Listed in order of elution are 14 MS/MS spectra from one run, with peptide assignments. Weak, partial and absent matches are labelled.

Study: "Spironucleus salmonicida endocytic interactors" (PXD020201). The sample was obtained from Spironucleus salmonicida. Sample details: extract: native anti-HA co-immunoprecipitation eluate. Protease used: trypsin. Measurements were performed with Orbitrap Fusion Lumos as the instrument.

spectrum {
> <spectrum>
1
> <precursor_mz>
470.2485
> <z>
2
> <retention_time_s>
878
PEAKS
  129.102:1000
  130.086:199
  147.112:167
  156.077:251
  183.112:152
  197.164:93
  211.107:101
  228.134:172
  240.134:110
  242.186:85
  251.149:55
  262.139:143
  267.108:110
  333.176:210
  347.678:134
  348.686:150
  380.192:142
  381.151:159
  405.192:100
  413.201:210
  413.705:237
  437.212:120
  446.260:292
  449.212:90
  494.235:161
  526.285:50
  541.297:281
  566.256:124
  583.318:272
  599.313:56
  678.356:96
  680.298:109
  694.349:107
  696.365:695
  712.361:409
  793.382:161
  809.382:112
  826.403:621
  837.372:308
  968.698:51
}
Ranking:
1) LNEHLADK | secure, 99%
Formula: C40H66N12O14
Fragment matches: 129.102 y1-H2O | 130.086 y1-NH3 | 147.112 y1 | 211.107 b2-NH3 | 228.134 b2 | 251.149 int HL | 262.139 y2 | 267.108 int EH | 333.176 y3 | 347.678 y6-H2O++ | 380.192 int EHL | 381.151 int NEH | 405.192 y7-NH3++ | 413.705 y7++ | 437.212 int HLAD | 446.260 y4 | 494.235 b4 | 583.318 y5 | 678.356 b6 | 694.349 y6-H2O | 712.361 y6 | 793.382 b7 | 809.382 y7-NH3 | 826.403 y7

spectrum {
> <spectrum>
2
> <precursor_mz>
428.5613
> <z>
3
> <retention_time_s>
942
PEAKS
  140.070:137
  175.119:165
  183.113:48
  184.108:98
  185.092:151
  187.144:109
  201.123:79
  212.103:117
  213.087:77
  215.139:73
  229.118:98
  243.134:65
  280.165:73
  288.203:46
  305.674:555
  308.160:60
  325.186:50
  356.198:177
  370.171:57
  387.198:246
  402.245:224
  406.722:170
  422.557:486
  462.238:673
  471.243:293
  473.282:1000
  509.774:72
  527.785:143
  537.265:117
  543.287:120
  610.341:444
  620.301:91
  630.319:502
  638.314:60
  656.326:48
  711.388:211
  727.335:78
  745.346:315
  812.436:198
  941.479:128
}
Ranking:
1) QTIETTHANIR | secure, 99%
Formula: C53H90N18O19
Fragment matches: 175.119 y1 | 187.144 int TI-CO | 212.103 b2-H2O | 213.087 b2-NH3 | 215.139 int TI | 243.134 int IE | 288.203 y2 | 305.674 y5++ | 325.186 b3-H2O | 356.198 y6++ | 402.245 y3 | 406.722 y7++ | 422.557 parent-H2O+++ | 462.238 y8-H2O++ | 471.243 y8++ | 473.282 y4 | 527.785 y9++ | 610.341 y5 | 656.326 b6-H2O | 711.388 y6 | 812.436 y7 | 941.479 y8

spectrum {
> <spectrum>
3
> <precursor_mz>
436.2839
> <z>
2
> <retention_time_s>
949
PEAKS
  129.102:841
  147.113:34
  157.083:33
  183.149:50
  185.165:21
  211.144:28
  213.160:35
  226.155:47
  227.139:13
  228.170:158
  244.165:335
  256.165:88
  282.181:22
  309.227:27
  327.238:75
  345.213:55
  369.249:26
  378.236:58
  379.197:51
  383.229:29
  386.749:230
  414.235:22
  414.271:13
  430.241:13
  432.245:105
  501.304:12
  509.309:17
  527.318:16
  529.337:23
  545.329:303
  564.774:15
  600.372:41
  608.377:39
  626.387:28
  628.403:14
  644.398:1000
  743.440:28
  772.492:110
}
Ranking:
1) VKVISTPK | secure, 99%
Formula: C40H74N10O11
Fragment matches: 129.102 y1-H2O | 147.113 y1 | 185.165 int VI-CO | 211.144 b2-NH3 | 213.160 int VI | 226.155 y2-H2O | 227.139 y2-NH3 | 228.170 b2 | 244.165 y2 | 309.227 b3-H2O | 327.238 b3 | 345.213 y3 | 378.236 y7-NH3++ | 386.749 y7++ | 414.235 y4-H2O | 432.245 y4 | 527.318 y5-H2O | 545.329 y5 | 626.387 y6-H2O | 628.403 b6 | 644.398 y6 | 772.492 y7

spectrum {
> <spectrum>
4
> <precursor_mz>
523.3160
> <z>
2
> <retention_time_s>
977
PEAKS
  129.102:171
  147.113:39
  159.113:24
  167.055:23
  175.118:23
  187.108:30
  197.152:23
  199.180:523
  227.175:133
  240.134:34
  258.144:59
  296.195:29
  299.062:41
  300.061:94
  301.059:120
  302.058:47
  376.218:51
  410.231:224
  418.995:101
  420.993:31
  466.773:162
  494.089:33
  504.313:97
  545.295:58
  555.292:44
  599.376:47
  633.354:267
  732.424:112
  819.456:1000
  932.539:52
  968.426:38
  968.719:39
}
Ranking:
1) LLSVEKTQK | secure, 99%
Formula: C46H84N12O15
Fragment matches: 129.102 y1-H2O | 147.113 y1 | 159.113 int SV-CO | 187.108 int SV | 199.180 a2 | 227.175 b2 | 258.144 y2-NH3 | 296.195 b3-H2O | 376.218 y3 | 410.231 y7++ | 466.773 y8++ | 504.313 y4 | 633.354 y5 | 732.424 y6 | 819.456 y7 | 932.539 y8

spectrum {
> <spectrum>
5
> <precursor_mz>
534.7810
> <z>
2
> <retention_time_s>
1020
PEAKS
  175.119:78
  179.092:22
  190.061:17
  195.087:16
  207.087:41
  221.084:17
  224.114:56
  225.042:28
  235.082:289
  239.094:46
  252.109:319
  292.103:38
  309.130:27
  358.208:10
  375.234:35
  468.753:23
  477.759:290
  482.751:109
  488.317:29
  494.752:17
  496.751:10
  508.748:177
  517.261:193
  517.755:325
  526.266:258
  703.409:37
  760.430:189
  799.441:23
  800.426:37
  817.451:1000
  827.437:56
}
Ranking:
1) NHGGNTLSLR | secure, 99%
Formula: C43H73N17O15
Fragment matches: 175.119 y1 | 195.087 int HG | 224.114 a2 | 235.082 b2-NH3 | 252.109 b2 | 292.103 b3-NH3 | 309.130 b3 | 358.208 y3-NH3 | 375.234 y3 | 468.753 y9-H2O++ | 477.759 y9++ | 488.317 y4 | 526.266 parent-NH3++ | 703.409 y6 | 760.430 y7 | 799.441 y8-H2O | 800.426 y8-NH3 | 817.451 y8

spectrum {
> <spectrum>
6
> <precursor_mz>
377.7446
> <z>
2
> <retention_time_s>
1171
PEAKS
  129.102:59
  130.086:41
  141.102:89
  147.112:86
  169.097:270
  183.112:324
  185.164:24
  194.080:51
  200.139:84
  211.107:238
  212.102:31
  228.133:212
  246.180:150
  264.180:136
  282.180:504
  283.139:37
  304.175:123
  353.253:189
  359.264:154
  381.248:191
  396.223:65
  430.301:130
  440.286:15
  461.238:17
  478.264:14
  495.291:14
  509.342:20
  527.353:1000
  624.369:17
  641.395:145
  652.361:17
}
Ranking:
1) LNPALVK | secure, 99%
Formula: C35H63N9O9
Fragment matches: 129.102 y1-H2O | 130.086 y1-NH3 | 141.102 int PA-CO | 147.112 y1 | 169.097 int PA | 200.139 a2 | 211.107 b2-NH3 | 212.102 int NP | 228.133 b2 | 246.180 y2 | 264.180 y5++ | 282.180 int PAL | 283.139 int NPA | 359.264 y3 | 381.248 int PALV | 396.223 b4 | 430.301 y4 | 527.353 y5 | 624.369 y6-NH3 | 641.395 y6

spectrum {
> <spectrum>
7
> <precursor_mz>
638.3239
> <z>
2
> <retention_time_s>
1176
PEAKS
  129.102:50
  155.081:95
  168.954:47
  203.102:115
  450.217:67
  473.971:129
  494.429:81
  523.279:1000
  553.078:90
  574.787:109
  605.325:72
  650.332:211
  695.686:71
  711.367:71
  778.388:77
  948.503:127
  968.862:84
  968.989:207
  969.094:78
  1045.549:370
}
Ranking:
1) TEPGIQSIDTSK | probable, 90%
Formula: C53H90N14O22
Fragment matches: 129.102 y1-H2O | 155.081 int PG | 203.102 a2 | 450.217 y4 | 523.279 y10++ | 650.332 y6 | 778.388 y7 | 948.503 y9 | 1045.549 y10

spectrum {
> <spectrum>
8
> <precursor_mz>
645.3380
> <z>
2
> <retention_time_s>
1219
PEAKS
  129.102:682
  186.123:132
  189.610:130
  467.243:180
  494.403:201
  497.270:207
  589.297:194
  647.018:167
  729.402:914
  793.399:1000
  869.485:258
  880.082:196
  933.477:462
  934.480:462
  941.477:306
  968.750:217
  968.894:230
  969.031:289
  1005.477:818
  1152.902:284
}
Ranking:
1) VGKPDPLFM[Oxidation]NR | uncertain, 60%
2) none of these | uncertain, 40%
Fragment matches: 129.102 a2 | 497.270 b5 | 729.402 y6-CH4SO | 793.399 y6 | 1005.477 y8

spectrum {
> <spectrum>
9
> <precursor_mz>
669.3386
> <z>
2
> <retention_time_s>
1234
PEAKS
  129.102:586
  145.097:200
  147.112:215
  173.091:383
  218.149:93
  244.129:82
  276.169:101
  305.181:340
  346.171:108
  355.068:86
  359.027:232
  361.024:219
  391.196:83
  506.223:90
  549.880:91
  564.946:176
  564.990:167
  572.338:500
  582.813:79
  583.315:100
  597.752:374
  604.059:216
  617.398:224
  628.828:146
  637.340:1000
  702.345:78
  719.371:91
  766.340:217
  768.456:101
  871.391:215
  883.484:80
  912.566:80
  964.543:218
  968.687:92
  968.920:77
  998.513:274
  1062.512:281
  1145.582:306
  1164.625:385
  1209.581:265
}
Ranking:
1) KFDDLM[Oxidation]PAVSAK | secure, 99%
Formula: C59H96N14O19S
Fragment matches: 129.102 y1-H2O | 147.112 y1 | 218.149 y2 | 276.169 b2 | 305.181 y3 | 391.196 b3 | 506.223 b4 | 572.338 y6 | 637.340 parent-CH4SO++ | 702.345 y7-NH3 | 719.371 y7 | 766.340 b6 | 768.456 y8-CH4SO | 883.484 y9-CH4SO | 998.513 y10-CH4SO | 1062.512 y10 | 1145.582 y11-CH4SO | 1209.581 y11

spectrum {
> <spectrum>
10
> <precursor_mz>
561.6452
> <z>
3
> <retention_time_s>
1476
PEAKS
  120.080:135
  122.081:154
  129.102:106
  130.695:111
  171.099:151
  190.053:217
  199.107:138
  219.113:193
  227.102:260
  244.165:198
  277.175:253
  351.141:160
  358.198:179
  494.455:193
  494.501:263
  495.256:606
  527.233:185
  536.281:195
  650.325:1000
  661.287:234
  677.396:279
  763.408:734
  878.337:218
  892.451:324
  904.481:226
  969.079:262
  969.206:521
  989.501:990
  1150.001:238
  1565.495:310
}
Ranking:
1) QKQPVLPEINYTPR | probable, 90%
Formula: C76H123N21O22
Fragment matches: 120.080 b2-H2O++ | 199.107 int TP | 227.102 int PE | 495.256 y8++ | 536.281 y4 | 650.325 y5 | 677.396 b6-NH3 | 763.408 y6 | 892.451 y7 | 989.501 y8

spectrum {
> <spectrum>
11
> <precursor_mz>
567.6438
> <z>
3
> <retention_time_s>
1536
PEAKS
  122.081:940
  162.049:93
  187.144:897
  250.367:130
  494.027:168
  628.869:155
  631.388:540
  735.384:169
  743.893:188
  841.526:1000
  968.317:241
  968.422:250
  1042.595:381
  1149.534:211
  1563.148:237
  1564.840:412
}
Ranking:
1) TLDDLTNSPISQLKR | probable, 90%
Formula: C72H125N21O26
Fragment matches: 187.144 a2 | 628.869 y11++ | 631.388 y5 | 735.384 y13-NH3++ | 743.893 y13++ | 841.526 y7 | 1042.595 y9

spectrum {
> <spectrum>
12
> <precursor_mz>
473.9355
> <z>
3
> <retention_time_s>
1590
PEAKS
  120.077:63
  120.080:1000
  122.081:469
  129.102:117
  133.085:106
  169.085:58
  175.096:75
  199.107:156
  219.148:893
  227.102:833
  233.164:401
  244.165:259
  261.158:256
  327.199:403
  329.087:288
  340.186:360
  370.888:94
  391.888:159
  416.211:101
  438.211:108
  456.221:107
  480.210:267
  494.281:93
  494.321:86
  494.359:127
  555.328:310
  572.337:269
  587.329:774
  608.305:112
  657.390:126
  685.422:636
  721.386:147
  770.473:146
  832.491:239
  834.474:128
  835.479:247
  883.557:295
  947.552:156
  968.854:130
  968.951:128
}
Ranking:
1) FVPEIILKGM[Oxidation]EK | secure, 99%
Formula: C66H110N14O18S
Fragment matches: 120.080 F immonium | 129.102 y1-H2O | 219.148 a2 | 340.186 int PEI | 391.888 y10+++ | 416.211 y4-CH4SO | 480.210 y4 | 555.328 y10-CH4SO++ | 587.329 y10++ | 608.305 y5 | 657.390 y6-CH4SO | 721.386 y6 | 770.473 y7-CH4SO | 834.474 y7 | 883.557 y8-CH4SO | 947.552 y8

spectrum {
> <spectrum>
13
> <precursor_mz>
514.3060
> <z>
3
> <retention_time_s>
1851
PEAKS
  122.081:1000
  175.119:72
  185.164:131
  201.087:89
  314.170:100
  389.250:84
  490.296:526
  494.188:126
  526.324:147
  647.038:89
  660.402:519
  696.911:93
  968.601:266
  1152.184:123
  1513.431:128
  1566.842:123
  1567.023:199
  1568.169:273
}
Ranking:
1) VIAELINQGITTIR | probable, 90%
Formula: C68H121N19O21
Fragment matches: 175.119 y1 | 185.164 a2 | 314.170 int IAE | 389.250 y3 | 490.296 y4 | 526.324 b5 | 660.402 y6

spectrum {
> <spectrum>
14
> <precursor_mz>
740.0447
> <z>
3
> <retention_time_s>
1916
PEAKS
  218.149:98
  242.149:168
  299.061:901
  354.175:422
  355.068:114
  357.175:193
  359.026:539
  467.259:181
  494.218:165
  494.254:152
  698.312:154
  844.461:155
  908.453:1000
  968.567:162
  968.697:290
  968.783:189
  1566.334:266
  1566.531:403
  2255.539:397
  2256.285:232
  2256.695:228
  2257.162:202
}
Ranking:
1) IQDLPNYPQQLPLFM[Oxidation]ADAK | probable, 90%
Formula: C101H156N24O30S
Fragment matches: 218.149 y2 | 242.149 b2 | 354.175 int PQQ | 357.175 b3 | 467.259 int PQQL | 698.312 y6 | 908.453 y8